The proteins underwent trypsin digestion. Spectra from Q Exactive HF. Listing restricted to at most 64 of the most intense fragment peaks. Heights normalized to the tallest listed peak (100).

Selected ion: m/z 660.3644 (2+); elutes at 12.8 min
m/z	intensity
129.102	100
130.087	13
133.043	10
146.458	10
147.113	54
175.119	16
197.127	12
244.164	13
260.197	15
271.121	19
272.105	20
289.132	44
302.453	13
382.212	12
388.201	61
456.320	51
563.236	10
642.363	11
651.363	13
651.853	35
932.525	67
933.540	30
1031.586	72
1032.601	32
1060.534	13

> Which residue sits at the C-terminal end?
Lysine (K).

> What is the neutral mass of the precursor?
1318.714 Da [(m/z − 1.00728) × 2].

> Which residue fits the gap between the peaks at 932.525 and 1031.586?
The observed gap, 99.061, agrees with the residue mass of valine (V), 99.068.

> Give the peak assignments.
129.102  y1-H2O
1031.586  y9
932.525  y8
388.201  b3
147.113  y1
456.320  y4
289.132  b2
651.853  precursor-NH3^2+
272.105  b2-NH3
271.121  b2-H2O
260.197  y2
130.087  y1-NH3
1060.534  b9
651.363  precursor-H2O^2+
197.127  int(PV)
133.043  a1

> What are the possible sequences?
C(cam)KVC(cam)STKPVIK (99%)

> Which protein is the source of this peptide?
Methionine--tRNA ligase, cytoplasmic (100118578, A0A7M7LKN2), residues 434 to 444.